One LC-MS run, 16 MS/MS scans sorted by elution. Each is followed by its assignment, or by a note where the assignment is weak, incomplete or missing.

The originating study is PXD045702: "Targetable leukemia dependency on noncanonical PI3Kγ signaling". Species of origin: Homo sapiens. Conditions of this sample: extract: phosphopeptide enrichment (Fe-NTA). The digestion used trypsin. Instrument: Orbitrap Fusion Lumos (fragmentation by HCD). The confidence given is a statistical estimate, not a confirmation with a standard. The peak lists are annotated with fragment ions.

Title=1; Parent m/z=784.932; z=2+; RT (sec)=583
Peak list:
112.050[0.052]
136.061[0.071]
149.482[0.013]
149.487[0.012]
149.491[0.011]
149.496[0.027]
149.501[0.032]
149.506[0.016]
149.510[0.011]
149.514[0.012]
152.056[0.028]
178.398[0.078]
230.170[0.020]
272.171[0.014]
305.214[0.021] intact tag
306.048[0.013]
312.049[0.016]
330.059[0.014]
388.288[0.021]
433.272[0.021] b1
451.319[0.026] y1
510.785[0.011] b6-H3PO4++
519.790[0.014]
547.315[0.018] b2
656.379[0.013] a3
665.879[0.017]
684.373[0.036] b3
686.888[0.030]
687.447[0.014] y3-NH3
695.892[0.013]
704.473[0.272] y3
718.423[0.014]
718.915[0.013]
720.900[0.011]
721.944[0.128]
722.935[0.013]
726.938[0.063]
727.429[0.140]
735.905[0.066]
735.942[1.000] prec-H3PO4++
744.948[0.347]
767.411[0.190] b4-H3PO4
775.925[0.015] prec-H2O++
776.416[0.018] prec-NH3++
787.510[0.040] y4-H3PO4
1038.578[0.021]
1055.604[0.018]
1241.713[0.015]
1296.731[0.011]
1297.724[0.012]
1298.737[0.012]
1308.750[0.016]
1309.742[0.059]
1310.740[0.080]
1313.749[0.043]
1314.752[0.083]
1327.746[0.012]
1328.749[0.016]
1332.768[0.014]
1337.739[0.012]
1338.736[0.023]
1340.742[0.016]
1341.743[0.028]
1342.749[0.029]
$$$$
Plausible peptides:
1. [+304.2071]-QNHT[+79.9663]PRK[+304.2071], fairly high, 90%
Species: Homo sapiens | Precursor neutral mass: 1567.849 Da

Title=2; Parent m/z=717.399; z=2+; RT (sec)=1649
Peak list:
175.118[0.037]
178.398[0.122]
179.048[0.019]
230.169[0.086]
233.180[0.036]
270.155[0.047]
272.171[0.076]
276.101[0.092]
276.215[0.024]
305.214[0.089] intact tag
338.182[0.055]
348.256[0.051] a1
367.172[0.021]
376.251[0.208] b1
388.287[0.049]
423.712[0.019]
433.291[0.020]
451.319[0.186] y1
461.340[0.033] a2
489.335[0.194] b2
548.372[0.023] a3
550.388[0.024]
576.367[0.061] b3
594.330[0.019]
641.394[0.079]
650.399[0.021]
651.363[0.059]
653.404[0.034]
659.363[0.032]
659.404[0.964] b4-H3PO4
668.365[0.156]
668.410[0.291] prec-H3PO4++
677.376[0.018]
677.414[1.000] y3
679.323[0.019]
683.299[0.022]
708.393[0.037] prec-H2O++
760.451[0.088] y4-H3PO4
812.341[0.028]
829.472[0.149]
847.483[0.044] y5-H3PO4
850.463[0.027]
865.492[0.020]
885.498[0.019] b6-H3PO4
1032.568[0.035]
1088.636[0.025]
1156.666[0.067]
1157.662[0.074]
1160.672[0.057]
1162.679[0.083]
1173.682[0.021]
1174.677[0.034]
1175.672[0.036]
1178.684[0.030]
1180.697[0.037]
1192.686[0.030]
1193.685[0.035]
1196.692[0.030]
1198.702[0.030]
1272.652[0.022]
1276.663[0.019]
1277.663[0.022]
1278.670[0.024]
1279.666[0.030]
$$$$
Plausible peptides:
1. [+304.2071]-AIST[+79.9663]PEK[+304.2071], high, 98%
Species: Homo sapiens | Precursor neutral mass: 1432.783 Da

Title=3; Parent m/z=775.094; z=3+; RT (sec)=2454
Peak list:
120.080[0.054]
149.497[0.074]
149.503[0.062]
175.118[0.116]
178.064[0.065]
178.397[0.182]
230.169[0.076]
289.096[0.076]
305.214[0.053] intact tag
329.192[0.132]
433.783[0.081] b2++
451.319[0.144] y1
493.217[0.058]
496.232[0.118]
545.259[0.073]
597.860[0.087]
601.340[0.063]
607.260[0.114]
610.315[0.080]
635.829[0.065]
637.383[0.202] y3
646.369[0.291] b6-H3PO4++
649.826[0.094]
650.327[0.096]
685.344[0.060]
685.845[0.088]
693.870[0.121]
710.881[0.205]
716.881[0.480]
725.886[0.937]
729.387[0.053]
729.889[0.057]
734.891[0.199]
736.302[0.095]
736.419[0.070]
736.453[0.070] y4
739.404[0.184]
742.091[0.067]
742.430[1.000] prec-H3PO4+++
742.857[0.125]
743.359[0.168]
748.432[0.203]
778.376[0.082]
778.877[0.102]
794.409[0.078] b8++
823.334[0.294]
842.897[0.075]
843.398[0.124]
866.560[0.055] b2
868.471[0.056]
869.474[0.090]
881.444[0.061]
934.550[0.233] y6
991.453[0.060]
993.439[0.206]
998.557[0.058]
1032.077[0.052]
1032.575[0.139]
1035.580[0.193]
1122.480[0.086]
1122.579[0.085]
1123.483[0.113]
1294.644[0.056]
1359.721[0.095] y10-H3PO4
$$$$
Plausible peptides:
1. [+304.2071]-EK[+304.2071]PC[+57.0215]VS[+79.9663]PTVGEK[+304.2071], fairly high, 90%
Species: Homo sapiens | Precursor neutral mass: 2322.260 Da

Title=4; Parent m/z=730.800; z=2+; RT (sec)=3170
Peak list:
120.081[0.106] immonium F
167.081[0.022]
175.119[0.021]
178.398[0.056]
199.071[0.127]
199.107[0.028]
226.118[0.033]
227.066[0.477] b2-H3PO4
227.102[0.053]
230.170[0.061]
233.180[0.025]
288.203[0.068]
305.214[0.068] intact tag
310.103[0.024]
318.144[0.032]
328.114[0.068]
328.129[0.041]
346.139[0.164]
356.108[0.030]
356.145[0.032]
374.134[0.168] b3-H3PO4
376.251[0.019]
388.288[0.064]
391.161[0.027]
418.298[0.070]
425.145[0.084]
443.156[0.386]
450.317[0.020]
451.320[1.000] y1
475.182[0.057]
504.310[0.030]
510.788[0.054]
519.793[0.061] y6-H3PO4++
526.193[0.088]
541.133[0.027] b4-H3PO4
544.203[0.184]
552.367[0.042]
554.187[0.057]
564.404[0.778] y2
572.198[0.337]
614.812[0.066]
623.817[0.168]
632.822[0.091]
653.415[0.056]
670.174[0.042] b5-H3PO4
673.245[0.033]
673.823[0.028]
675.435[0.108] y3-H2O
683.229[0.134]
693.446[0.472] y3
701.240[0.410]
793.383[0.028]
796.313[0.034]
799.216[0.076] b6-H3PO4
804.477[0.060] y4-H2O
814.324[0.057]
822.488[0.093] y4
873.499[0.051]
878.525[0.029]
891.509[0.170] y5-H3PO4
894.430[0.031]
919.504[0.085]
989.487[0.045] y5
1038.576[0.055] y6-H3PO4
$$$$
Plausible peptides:
1. [+42.0106]-S[+79.9663]DFS[+79.9663]EELK[+304.2071], high, 99%
Species: Homo sapiens | Precursor neutral mass: 1459.585 Da

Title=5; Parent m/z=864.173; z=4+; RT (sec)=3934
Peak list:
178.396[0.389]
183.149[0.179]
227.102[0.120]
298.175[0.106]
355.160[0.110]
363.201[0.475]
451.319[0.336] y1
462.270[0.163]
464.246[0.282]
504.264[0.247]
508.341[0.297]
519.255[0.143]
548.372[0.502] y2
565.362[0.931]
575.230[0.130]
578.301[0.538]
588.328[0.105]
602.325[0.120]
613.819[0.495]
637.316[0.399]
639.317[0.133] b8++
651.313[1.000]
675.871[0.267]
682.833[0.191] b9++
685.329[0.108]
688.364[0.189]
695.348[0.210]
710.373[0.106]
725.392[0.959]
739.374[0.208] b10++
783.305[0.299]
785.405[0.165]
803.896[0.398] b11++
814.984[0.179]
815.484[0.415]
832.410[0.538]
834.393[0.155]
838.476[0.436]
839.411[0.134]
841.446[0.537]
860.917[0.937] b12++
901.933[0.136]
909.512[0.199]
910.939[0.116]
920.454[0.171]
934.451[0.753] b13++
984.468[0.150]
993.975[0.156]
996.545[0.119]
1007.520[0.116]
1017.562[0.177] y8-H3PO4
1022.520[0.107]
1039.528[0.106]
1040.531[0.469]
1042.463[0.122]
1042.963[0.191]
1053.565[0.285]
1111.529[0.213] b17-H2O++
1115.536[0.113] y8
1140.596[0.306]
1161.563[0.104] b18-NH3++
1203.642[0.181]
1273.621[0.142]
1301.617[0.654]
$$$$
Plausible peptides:
1. [+304.2071]-RNDEITDESLENFPSSTVAGGSQS[+79.9663]PK[+304.2071], fairly high, 85%
Species: Homo sapiens | Precursor neutral mass: 3452.663 Da

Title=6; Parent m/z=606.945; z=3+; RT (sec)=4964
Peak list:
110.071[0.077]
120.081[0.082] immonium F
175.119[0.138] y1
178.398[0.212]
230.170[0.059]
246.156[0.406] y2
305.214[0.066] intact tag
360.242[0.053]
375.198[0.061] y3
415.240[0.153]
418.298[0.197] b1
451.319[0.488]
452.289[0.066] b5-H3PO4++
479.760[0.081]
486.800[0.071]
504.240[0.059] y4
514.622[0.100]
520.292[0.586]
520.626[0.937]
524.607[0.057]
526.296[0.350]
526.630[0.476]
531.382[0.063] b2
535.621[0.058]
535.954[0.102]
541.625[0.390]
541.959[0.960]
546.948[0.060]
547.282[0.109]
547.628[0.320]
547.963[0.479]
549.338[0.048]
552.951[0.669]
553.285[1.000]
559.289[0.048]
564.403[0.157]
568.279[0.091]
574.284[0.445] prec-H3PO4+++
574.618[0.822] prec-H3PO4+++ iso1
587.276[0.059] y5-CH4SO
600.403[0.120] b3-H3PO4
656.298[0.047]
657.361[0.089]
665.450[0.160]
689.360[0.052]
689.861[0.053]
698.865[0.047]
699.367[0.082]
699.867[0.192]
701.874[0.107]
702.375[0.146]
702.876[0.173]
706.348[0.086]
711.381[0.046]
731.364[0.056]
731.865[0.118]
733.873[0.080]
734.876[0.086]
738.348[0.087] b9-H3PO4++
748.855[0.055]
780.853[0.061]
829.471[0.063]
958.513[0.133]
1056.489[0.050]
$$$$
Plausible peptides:
1. [+304.2071]-LLS[+79.9663]FRS[+79.9663]M[+15.9949]EEAR, fairly high, 90%
Species: Homo sapiens | Precursor neutral mass: 1817.813 Da

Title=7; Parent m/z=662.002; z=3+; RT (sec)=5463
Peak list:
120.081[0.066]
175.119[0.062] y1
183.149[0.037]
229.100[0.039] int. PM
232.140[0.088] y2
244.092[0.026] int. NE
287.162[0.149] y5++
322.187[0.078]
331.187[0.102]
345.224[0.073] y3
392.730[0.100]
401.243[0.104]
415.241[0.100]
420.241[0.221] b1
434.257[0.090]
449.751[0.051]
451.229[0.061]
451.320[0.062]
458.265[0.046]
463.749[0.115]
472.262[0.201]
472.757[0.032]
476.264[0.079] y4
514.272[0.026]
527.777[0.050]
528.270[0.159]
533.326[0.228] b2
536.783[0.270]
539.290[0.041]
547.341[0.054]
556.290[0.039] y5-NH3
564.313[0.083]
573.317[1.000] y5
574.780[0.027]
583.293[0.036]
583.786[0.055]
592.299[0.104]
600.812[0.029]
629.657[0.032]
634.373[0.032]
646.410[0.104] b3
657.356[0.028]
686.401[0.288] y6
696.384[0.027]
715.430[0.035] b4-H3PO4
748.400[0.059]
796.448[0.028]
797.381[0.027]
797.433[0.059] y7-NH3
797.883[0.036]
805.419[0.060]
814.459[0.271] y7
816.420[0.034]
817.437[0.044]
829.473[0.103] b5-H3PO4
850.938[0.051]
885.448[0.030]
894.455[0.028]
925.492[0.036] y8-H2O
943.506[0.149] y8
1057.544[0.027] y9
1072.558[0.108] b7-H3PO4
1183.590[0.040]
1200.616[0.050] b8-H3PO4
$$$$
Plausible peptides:
1. [+304.2071]-DLIS[+79.9663]NNEQLPMLGR, high, 99%
Species: Homo sapiens | Precursor neutral mass: 1982.984 Da

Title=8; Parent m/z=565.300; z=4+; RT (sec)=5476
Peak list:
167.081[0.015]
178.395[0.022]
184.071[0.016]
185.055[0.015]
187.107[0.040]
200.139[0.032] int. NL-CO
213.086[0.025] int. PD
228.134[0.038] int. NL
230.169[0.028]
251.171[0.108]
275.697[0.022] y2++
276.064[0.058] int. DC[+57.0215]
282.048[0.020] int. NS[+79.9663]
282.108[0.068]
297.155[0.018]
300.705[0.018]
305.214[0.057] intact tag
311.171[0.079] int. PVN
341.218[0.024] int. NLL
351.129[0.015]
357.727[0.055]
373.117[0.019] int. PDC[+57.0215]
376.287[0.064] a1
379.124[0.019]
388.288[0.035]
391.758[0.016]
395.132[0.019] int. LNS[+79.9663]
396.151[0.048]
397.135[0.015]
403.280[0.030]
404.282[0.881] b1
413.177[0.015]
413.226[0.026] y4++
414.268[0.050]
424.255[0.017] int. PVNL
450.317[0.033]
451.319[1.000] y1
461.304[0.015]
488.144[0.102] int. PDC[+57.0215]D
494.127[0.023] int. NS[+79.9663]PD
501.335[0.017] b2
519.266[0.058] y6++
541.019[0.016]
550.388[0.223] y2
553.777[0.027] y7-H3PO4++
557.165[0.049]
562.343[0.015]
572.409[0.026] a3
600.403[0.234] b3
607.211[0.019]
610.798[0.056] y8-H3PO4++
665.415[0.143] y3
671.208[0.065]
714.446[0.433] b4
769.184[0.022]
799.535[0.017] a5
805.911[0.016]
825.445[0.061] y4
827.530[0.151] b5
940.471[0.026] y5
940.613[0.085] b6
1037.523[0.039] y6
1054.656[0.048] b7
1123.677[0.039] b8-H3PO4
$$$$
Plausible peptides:
1. [+304.2071]-VPVNLLNS[+79.9663]PDC[+57.0215]DVK[+304.2071], high, 99%
Species: Homo sapiens | Precursor neutral mass: 2257.171 Da

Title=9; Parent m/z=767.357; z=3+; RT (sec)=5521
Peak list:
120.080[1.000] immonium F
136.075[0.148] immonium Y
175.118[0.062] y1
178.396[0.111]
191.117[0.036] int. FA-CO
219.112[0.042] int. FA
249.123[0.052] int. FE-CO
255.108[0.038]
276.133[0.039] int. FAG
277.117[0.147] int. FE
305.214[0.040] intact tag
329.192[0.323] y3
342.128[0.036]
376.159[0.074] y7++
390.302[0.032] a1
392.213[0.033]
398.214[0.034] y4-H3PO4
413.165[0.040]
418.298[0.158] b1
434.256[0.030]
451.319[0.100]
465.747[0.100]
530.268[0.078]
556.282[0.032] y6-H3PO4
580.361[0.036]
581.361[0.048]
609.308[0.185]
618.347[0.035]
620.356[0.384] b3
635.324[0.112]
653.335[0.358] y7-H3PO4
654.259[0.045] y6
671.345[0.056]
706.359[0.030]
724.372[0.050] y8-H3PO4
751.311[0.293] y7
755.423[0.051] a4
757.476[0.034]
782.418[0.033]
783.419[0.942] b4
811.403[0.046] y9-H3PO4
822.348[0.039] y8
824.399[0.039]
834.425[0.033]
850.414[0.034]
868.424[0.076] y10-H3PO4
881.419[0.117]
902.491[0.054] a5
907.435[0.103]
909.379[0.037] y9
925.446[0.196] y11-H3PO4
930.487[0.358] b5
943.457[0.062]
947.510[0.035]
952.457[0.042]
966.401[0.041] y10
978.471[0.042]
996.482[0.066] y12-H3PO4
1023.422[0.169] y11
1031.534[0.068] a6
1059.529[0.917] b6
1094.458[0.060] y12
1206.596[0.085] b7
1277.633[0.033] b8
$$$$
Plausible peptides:
1. [+304.2071]-ISDYFEFAGGSAPGTS[+79.9663]PGR, fairly high, 95%
Species: Homo sapiens | Precursor neutral mass: 2299.049 Da

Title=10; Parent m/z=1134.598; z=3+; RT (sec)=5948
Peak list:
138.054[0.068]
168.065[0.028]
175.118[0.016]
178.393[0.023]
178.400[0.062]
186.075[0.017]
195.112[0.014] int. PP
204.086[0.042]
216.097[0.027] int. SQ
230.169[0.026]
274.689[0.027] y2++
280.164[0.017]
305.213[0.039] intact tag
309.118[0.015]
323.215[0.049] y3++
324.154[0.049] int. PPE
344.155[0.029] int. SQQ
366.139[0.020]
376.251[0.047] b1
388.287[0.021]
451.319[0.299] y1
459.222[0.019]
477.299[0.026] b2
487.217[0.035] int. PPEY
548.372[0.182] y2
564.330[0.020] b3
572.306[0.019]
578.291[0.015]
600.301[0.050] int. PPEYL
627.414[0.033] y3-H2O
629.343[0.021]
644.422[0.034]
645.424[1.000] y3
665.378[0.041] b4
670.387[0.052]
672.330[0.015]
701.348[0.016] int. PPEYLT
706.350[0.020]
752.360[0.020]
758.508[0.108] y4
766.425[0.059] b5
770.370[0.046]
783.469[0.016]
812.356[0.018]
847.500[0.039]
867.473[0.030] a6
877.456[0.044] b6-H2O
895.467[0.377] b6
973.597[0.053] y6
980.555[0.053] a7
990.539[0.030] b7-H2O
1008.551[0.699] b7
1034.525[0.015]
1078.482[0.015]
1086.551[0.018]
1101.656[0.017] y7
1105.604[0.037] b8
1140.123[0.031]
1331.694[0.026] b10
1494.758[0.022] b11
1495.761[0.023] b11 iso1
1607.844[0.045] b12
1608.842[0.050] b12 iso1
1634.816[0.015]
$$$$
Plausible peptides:
1. [+304.2071]-ATSTTELPPEYLTS[+79.9663]PLSQQSQLPPK[+304.2071], medium, 70%
2. [+304.2071]-ATSTTELPPEYLTSPLS[+79.9663]QQSQLPPK[+304.2071], very low, 20%
3. [+304.2071]-ATSTTELPPEYLT[+79.9663]SPLSQQSQLPPK[+304.2071], very low, 5%
Species: Homo sapiens | Precursor neutral mass: 3400.772 Da

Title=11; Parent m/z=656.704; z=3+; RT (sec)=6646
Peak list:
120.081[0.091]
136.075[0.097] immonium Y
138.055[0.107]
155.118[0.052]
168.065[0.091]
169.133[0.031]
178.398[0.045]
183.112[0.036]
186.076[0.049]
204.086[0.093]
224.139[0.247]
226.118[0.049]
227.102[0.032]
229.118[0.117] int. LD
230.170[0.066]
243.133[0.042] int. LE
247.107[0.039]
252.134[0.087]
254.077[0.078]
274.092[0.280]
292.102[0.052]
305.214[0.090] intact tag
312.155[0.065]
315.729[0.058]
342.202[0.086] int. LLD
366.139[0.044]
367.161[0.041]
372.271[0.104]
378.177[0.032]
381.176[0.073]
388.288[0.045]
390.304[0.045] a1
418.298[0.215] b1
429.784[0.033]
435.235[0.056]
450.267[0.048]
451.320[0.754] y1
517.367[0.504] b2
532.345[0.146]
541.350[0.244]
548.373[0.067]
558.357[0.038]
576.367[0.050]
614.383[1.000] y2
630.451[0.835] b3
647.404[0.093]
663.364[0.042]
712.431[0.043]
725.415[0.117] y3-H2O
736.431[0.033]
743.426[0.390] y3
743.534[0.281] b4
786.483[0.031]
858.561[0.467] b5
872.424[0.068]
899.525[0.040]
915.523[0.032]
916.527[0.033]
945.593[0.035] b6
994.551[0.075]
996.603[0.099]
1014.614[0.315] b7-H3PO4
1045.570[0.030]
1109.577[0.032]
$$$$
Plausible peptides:
1. [+304.2071]-IVLLDSS[+79.9663]LEYK[+304.2071], fairly high, 95%
Species: Homo sapiens | Precursor neutral mass: 1967.090 Da

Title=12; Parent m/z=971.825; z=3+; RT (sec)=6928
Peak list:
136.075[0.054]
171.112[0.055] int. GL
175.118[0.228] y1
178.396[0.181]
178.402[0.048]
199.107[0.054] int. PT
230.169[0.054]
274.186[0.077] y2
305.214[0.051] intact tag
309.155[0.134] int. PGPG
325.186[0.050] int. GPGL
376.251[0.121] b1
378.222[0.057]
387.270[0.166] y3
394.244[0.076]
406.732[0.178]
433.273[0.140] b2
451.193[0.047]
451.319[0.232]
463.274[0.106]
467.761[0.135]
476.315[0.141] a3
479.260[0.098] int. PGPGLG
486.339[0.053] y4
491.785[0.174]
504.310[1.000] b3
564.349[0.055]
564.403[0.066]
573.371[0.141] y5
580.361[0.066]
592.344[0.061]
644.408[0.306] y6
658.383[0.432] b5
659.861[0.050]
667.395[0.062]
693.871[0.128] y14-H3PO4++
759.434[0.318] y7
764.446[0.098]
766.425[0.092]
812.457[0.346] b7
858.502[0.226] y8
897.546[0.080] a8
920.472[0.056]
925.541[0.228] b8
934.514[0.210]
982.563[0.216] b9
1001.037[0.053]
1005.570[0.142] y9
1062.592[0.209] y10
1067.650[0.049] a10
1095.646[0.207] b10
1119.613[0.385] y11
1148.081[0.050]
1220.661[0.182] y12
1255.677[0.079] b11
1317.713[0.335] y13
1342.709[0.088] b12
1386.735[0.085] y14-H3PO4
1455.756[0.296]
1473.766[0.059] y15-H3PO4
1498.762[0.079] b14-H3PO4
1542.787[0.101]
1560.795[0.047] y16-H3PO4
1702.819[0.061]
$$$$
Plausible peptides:
1. [+304.2071]-AGAPGPGLGLC[+57.0215]SSS[+79.9663]PTGGFVDASVLVR, fairly high, 95%
Species: Homo sapiens | Precursor neutral mass: 2912.453 Da

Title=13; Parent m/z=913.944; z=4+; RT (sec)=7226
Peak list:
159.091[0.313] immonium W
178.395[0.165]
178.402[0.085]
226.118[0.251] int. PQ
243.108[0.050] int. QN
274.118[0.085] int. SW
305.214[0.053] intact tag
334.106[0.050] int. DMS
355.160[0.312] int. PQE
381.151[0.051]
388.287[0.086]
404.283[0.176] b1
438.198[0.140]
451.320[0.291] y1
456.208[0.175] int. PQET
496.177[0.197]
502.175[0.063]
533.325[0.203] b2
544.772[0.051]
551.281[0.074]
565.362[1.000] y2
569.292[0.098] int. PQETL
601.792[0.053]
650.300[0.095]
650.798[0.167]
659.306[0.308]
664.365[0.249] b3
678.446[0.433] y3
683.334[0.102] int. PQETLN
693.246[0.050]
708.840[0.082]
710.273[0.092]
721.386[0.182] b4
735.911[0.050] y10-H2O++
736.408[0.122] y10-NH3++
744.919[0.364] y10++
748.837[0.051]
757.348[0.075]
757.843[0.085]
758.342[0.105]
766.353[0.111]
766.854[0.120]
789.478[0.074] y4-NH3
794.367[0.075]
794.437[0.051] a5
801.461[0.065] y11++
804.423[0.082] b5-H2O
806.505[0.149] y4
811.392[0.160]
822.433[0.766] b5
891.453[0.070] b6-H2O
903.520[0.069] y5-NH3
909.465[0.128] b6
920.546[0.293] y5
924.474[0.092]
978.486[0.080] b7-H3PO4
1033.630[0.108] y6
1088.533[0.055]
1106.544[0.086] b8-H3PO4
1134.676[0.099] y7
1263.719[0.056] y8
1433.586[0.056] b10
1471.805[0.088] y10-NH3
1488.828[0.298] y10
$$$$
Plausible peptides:
1. [+304.2071]-VEMGTSS[+79.9663]QNDVDMSWIPQETLNQINK[+304.2071], fairly high, 85%
2. [+304.2071]-VEMGTSSQNDVDMS[+79.9663]WIPQETLNQINK[+304.2071], very low, 10%
Species: Homo sapiens | Precursor neutral mass: 3651.747 Da

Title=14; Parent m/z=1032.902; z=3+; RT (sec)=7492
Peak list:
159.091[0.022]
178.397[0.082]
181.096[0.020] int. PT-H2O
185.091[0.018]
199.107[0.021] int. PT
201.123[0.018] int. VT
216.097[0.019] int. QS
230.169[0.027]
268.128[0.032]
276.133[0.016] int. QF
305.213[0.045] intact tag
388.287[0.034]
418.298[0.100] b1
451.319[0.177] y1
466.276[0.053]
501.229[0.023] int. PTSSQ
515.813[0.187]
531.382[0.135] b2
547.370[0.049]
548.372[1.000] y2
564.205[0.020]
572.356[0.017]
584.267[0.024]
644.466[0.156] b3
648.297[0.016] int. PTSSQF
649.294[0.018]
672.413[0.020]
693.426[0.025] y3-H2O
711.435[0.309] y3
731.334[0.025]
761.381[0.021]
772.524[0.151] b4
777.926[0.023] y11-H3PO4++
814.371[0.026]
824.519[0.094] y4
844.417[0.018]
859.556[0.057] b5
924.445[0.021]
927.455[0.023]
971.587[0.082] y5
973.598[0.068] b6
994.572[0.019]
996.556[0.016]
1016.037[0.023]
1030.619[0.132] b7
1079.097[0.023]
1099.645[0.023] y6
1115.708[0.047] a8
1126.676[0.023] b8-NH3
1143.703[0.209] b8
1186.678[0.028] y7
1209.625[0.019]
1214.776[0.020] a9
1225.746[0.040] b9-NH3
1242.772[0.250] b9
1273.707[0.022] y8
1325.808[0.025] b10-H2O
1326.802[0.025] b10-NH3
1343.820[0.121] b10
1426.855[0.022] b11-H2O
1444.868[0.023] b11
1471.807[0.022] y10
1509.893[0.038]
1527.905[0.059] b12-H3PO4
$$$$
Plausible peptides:
1. [+304.2071]-LIIQSNGLVTTT[+79.9663]PTSSQFLYPK[+304.2071], high, 98%
Species: Homo sapiens | Precursor neutral mass: 3095.684 Da

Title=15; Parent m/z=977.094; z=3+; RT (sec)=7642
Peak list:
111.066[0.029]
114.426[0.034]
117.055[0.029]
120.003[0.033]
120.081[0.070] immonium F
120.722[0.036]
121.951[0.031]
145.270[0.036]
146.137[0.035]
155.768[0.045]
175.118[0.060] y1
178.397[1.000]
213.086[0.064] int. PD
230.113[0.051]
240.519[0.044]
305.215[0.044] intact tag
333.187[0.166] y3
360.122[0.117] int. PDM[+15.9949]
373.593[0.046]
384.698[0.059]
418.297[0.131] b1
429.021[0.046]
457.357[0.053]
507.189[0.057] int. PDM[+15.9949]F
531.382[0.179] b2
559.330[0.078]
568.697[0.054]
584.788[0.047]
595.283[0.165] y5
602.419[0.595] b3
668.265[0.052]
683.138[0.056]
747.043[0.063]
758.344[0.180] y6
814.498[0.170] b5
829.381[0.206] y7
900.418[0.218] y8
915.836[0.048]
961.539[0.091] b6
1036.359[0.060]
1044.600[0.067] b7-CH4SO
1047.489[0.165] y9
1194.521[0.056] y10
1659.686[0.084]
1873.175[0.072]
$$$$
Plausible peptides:
1. [+304.2071]-LLAPDM[+15.9949]FTES[+79.9663]DDM[+15.9949]FAAYFDSAR, medium, 70%
2. [+304.2071]-LLAPDM[+15.9949]FT[+79.9663]ESDDM[+15.9949]FAAYFDSAR, very low, 25%
Species: Homo sapiens | Precursor neutral mass: 2928.260 Da

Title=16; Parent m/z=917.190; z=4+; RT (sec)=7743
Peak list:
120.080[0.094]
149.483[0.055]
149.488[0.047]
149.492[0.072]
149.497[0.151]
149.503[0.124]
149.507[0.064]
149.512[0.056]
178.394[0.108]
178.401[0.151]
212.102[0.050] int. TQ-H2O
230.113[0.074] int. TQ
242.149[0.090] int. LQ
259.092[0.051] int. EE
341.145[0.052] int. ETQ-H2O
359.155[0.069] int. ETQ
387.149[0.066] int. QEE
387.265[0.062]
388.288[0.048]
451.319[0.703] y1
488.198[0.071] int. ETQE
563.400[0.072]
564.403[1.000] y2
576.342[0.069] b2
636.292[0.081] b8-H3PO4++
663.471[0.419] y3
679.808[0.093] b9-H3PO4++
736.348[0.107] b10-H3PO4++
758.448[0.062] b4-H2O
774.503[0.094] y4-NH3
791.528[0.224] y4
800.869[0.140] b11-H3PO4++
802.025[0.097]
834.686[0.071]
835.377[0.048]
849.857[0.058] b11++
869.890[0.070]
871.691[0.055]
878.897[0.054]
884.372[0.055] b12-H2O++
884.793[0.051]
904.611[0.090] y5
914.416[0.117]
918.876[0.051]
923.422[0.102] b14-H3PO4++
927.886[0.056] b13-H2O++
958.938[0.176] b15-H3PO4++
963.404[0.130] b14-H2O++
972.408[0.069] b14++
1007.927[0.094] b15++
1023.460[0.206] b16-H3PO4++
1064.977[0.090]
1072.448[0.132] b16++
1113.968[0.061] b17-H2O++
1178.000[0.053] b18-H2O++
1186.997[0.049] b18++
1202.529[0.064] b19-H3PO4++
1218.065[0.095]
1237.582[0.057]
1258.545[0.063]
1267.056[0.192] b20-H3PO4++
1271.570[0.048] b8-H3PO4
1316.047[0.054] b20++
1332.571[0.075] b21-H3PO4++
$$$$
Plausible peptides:
1. [+304.2071]-RDSIC[+57.0215]S[+79.9663]S[+79.9663]VSLESSAAETQEEMLQVLK[+304.2071], very low, 35%
2. [+304.2071]-RDS[+79.9663]IC[+57.0215]S[+79.9663]SVSLESSAAETQEEMLQVLK[+304.2071], very low, 35%
3. [+304.2071]-RDS[+79.9663]IC[+57.0215]SS[+79.9663]VSLESSAAETQEEMLQVLK[+304.2071], very low, 25%
Species: Homo sapiens | Precursor neutral mass: 3664.731 Da